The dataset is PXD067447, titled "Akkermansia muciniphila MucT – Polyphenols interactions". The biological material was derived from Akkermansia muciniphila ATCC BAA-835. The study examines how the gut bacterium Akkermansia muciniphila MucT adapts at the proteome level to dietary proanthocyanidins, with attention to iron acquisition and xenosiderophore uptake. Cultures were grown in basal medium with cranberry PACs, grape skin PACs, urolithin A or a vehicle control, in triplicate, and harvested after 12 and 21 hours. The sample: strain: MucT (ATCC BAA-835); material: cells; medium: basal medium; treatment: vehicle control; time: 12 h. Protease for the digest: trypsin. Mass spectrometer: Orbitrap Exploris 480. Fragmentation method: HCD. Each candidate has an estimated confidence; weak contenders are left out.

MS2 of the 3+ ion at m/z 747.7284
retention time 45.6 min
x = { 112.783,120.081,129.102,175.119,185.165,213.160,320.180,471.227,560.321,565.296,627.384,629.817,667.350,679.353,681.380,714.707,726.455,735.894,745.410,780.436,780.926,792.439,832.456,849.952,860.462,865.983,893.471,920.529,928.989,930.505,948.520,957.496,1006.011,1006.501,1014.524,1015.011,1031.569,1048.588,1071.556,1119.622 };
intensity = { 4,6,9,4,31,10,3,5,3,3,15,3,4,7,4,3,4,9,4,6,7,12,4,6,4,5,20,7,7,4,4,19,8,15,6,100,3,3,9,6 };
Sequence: VLN[Deamidated]GASDLLVEAFGEIGRHSR
Confidence: secure
Lower-ranked matches: none
Mods: deamidation on N3
Elemental formula: C97H157N29O32
Matched intensity: 70%
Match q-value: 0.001
Species: Akkermansia muciniphila
Measured neutral mass: 2240.163 Da
Stretches of unproven order: A12-S20
Fragment assignments:
| m/z | ion |
|---|---|
| 120.08 | immonium F |
| 175.12 | y1 |
| 185.17 | a2 |
| 213.16 | b2 |
| 565.30 | y10(2+) |
| 629.82 | y11(2+) |
| 679.35 | y12(2+) |
| 714.71 | y20(3+) |
| 735.89 | y13(2+) |
| 792.44 | y14(2+) |
| 849.95 | y15(2+) |
| 893.47 | y16(2+) |
| 928.99 | y17(2+) |
| 957.50 | y18(2+) |
| 1006.01 | y19-H2O(2+) |
| 1006.50 | y19-NH3(2+) |
| 1015.01 | y19(2+) |
| 1071.56 | y20(2+) |